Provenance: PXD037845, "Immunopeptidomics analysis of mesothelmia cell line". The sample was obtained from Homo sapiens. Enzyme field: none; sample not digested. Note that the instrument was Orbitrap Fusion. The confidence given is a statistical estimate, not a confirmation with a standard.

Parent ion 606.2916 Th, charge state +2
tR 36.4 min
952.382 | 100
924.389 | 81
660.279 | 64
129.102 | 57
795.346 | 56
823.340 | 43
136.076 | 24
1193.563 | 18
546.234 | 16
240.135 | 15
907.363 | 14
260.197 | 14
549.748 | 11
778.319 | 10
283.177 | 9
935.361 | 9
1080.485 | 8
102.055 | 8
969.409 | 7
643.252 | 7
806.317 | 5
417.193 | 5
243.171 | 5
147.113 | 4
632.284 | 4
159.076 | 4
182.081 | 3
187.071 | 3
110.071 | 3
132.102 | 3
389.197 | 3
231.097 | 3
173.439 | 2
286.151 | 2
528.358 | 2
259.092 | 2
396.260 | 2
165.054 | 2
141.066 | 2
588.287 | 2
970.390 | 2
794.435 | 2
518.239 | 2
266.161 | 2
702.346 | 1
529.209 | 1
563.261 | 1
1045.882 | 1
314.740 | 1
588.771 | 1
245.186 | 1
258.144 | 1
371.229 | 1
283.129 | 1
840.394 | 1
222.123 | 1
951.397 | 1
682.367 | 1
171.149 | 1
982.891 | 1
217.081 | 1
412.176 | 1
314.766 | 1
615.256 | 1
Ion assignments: y1 132.10, y2 260.20, b2 286.15, b3 417.19, b4 546.23, b5 660.28, b6 823.34, b6^2 412.18, b7 952.38, b8 1080.49, y2-17 243.17, y3-18 371.23, b4-17 529.21, b5-17 643.25, b6-17 806.32, b7-17 935.36, a3 389.20, a4 518.24, a5 632.28, a6 795.35, a7 924.39, EK-18 internal 240.14, EK internal 258.14, imm. E 102.06, imm. Y 136.08
Sequences that fit:
1. REMENYEKI [confident, 99%]
Mods: none
Precursor mass error: +2.8 ppm
Share of listed intensity explained: 72%
Source protein: THO complex subunit 7 (THOC7, Q6I9Y2)
Protein's organism: Homo sapiens
Neutral mass: 1210.569 Da
Order not shown by the fragments: R1-E2